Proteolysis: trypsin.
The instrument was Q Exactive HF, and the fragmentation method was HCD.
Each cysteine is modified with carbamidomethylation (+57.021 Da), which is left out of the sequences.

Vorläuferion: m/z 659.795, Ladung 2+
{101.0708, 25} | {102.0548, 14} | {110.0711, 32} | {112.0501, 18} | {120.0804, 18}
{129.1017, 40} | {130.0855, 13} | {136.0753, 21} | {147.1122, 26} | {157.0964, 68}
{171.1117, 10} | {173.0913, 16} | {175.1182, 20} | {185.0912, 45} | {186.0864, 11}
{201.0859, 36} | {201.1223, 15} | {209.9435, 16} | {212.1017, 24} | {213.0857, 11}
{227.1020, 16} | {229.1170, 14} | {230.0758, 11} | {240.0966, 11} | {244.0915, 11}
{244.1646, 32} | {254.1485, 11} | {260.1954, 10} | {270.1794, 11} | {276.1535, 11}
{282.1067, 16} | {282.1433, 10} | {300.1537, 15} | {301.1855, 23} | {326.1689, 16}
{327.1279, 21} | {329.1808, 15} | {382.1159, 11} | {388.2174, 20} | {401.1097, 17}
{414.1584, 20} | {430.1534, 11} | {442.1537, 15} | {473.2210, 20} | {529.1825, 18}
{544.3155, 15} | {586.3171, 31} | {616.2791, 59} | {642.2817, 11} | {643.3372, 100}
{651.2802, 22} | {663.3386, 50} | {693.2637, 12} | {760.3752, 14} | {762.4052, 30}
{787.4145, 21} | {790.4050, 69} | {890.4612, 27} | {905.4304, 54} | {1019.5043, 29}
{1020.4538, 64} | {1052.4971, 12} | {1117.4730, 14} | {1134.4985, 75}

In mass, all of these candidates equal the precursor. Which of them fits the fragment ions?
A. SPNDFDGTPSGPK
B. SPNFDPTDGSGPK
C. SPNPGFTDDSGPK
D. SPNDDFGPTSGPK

(D)

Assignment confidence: 99%
Fragment annotation:
120.0804 → immonium F
129.1017 → y1-H2O
130.0855 → y1-NH3
147.1122 → y1
157.0964 → a2
185.0912 → b2
212.1017 → internal-PN
230.0758 → internal-ND
244.1646 → y2
282.1067 → b3-NH3
301.1855 → y3
327.1279 → internal-PND
388.2174 → y4
414.1584 → b4
442.1537 → internal-PNDD
529.1825 → b5
586.3171 → y6
616.2791 → y12^2+
643.3372 → y7
651.2802 → precursor-NH3^2+
790.4050 → y8
905.4304 → y9
1020.4538 → y10
1117.4730 → y11-NH3
1134.4985 → y11